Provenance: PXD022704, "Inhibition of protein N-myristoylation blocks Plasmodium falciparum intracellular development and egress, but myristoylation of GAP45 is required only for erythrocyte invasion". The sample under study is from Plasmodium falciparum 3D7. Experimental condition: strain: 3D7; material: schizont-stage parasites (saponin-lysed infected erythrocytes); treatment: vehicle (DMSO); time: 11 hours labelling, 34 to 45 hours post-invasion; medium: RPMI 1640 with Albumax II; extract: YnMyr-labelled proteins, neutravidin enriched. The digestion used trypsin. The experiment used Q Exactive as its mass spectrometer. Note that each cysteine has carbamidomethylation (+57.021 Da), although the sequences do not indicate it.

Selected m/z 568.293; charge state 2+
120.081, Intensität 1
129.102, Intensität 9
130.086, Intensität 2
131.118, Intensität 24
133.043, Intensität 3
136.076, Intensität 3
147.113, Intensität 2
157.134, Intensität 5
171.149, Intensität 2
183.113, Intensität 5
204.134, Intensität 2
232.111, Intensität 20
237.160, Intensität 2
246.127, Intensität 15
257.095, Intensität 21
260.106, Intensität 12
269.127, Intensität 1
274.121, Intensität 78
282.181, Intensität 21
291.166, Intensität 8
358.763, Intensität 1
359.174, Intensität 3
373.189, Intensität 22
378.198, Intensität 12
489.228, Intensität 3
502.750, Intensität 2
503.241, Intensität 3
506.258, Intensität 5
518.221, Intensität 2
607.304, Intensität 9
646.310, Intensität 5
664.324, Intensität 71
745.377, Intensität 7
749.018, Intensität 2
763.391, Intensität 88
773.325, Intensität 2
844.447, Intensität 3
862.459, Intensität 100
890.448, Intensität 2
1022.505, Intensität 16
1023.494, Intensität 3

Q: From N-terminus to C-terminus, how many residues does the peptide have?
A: Its length is 11 residues.

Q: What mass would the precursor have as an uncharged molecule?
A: In daltons, 1134.571, from (m/z − 1.00728) × 2.

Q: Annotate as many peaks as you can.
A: y1-H2O at 129.102 | y1-NH3 at 130.086 | immonium C(cam) at 133.043 | y1 at 147.113 | y2 at 204.134 | internal CV-CO at 232.111 | a2 at 246.127 | internal CV at 260.106 | b2 at 274.121 | y3 at 291.166 | internal CVV at 359.174 | b3 at 373.189 | y4 at 378.198 | y5-NH3 at 489.228 | y10-H2O^2 at 502.750 | y10-NH3^2 at 503.241 | y5 at 506.258 | y6 at 607.304 | y7-H2O at 646.310 | y7 at 664.324 | y8-H2O at 745.377 | y8 at 763.391 | y9-H2O at 844.447 | y9 at 862.459 | y10 at 1022.505

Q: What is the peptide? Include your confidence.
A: {"ICVVGTQSSGK": "99%"}